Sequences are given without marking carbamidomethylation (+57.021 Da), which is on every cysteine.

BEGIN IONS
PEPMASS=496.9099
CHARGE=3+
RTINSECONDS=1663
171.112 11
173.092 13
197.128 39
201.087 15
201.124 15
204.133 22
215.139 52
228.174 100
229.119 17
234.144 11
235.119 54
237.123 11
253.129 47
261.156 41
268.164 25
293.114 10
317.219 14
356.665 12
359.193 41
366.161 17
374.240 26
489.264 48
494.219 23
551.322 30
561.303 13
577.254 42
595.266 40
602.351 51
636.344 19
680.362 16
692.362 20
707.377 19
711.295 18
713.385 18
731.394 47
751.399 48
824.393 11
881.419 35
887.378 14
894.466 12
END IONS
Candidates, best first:
1. PHMQTYEIDLNK (secure)
Modifications: none
Precursor error: +0.0 ppm
Intensity explained: 38%
Cleavages seen: 9 of 11
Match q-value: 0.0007
Protein match: Succinate dehydrogenase [ubiquinone] iron-sulfur subunit, mitochondrial (SDHB, A0A9L0SBP9)
Measured neutral mass: 1487.708 Da
Peak identities: y2 261.156, y3 374.240, y4 489.264, y5 602.351, y6 731.394, b2 235.119, b3 366.161, b4 494.219, b5 595.266, b7 887.378, y6-H2O 713.385, b5-H2O 577.254

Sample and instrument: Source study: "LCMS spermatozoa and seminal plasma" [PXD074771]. Sample origin: Equus caballus. Ejaculates separated into seminal plasma and sperm pellet; proteins digested and analysed by Vanquish nanoLC with Orbitrap Exploris 240 in DDA mode; Sequest HT search against horse UniProt proteome, 1% FDR. Recorded for this sample: material: spermatozoa (semen pellet). The protease used was trypsin. The spectra were recorded with HCD fragmentation.